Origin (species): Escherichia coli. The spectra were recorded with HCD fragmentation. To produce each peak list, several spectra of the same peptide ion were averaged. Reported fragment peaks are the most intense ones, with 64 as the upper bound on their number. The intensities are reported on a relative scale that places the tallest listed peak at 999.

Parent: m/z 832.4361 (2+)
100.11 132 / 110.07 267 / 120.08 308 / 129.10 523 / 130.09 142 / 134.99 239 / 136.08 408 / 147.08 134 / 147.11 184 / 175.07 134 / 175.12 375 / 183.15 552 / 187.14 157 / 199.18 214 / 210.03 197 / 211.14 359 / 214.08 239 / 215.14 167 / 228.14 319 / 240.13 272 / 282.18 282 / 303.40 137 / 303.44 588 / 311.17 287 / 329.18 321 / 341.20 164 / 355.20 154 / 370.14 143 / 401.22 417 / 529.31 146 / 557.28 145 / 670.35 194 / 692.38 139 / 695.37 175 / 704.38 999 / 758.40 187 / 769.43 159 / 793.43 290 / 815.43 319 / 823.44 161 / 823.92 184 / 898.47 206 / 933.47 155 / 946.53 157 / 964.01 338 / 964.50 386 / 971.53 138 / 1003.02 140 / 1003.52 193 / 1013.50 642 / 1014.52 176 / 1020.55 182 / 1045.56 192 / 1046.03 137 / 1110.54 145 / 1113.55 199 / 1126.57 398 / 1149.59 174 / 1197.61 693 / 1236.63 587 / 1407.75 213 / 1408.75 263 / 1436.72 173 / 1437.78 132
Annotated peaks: [(175.12, "y1 +R"), (401.22, "y3 +PE"), (529.31, "y4 +K"), (692.38, "y5 +Y"), (793.43, "y6 +T"), (1020.55, "y8 +NL"), (1149.59, "y9 +E"), (1236.63, "y10 +S"), (228.14, "b2 +LN"), (329.18, "b3 +T"), (1003.52, "y8-NH3"), (311.17, "b3-H2O"), (823.44, "precursor-H2O++"), (355.20, "internal KPE"), (136.08, "imm(Y)")]
Suggested sequence: LNTVSENLTYKPER, probability 99%
Elemental formula: C72H118N20O25 | Explained intensity: 25% | Protein match: Argininosuccinate synthase (argG, P0A6E4) | Protein's organism: Escherichia coli | Stretches of unproven order: L1-N2, N7-L8, P12-E13